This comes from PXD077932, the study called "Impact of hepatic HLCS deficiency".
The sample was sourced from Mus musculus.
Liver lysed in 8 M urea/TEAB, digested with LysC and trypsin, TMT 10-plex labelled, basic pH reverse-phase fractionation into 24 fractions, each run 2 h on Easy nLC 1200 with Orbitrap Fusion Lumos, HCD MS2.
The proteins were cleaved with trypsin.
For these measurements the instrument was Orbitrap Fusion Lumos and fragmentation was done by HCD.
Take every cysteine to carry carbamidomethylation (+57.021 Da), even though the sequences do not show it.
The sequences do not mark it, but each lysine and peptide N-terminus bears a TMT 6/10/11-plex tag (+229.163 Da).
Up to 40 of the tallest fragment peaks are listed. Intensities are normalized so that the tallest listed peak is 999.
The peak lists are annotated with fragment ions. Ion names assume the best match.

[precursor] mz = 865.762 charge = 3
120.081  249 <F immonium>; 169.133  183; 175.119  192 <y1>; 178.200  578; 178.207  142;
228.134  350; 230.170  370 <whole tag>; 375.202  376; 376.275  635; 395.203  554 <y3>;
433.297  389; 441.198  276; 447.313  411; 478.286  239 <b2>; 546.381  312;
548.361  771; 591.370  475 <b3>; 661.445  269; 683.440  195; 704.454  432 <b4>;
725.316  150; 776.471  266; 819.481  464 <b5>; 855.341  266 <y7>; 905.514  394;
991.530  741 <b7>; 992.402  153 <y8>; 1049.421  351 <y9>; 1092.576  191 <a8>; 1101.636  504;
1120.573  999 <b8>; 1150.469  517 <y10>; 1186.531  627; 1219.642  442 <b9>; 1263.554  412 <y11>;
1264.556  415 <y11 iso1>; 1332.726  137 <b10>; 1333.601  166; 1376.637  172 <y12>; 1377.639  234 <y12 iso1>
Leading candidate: TFLLDGDEVIITGHCQGDGYR (prob. 99%)
Mods: only the fixed ones | Matched intensity: 53% | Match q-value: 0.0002 | From protein: Fumarylacetoacetase (Fah, P35505) | Residues: 382-402 | Species: Mus musculus